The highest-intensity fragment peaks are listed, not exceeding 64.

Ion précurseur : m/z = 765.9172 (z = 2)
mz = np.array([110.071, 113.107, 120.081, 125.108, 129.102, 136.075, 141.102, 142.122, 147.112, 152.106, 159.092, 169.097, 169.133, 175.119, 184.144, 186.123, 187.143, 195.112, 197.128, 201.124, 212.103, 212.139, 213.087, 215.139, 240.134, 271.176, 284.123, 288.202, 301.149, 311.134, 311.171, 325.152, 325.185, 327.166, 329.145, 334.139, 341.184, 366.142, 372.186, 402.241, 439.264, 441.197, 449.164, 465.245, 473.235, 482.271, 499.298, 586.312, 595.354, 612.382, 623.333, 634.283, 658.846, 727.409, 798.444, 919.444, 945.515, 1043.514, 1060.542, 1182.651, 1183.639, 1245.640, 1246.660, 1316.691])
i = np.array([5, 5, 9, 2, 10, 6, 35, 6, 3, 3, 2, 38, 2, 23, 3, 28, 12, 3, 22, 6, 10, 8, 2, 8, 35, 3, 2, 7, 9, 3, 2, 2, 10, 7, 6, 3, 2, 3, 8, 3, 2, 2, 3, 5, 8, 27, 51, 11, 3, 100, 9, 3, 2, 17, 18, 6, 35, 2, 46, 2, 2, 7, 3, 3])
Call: LTAK(+57.02)DFADIPNLR
Estimated confidence: 90%
PTMs: carbamidomethylation on K4 | Chemical formula: C68H111N19O21 | Monoisotopic mass: 1529.8202 Da | Source protein: Mimecan (OGN, P20774) | Residues: 134-146 | Protein's organism: Homo sapiens | Observed mass: 1529.820 Da
Fragment assignments: 120.081 imm F | 175.119 y1 | 187.143 a2 | 197.128 b2-H2O | 212.103 PN internal | 215.139 b2 | 271.176 y2-NH3 | 288.202 y2 | 301.149 K(+57.02)D internal | 325.185 IPN internal | 334.139 DFA internal | 372.186 AK(+57.02)D internal | 402.241 y3 | 449.164 DFAD internal | 473.235 TAK(+57.02)D internal | 482.271 y4-NH3 | 499.298 y4 | 586.312 b5 | 595.354 y5-NH3 | 612.382 y5 | 623.333 y10++ | 658.846 y11++ | 727.409 y6 | 798.444 y7 | 919.444 b8 | 945.515 y8 | 1043.514 y9-NH3 | 1060.542 y9 | 1245.640 y10 | 1316.691 y11

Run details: Organism(s): Homo sapiens. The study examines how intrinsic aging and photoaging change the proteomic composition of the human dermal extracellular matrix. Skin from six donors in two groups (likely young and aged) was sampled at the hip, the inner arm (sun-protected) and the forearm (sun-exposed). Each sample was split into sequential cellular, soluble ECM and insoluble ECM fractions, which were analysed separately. Peptides were produced with trypsin as the protease. The instrument in this experiment was LTQ Orbitrap Velos.